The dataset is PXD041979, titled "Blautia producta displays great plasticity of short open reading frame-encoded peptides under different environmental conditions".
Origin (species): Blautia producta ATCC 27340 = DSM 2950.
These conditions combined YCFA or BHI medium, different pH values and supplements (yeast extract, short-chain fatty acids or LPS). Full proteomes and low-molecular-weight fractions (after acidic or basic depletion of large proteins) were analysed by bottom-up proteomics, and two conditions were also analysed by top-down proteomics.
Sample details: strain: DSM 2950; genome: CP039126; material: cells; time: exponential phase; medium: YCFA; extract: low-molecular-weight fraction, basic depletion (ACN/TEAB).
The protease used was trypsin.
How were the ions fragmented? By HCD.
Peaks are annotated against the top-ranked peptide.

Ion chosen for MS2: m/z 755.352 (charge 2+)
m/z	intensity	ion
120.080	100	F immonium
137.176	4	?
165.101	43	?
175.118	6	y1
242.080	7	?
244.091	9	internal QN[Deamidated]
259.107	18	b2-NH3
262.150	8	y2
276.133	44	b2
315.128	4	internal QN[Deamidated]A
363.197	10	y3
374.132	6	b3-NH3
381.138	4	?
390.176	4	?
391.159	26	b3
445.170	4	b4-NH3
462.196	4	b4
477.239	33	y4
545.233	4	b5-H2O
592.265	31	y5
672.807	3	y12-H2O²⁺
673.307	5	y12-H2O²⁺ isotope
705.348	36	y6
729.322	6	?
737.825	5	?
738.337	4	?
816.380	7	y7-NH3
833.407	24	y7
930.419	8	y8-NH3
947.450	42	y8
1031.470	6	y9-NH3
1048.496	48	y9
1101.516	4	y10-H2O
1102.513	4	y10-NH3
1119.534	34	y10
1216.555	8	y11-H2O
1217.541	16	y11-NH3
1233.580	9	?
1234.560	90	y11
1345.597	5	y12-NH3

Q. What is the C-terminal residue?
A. Arginine (R).

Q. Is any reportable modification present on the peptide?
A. Yes, modified as follows: deamidation on N3.

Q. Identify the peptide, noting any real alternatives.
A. FQN[Deamidated]ATNQLDNTSR - secure

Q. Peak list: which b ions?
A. b2, b3 and b4.

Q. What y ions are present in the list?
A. y1, y2, y3, y4, y5, y6, y7, y8, y9, y10 and y11.

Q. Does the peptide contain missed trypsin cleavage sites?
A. It has none.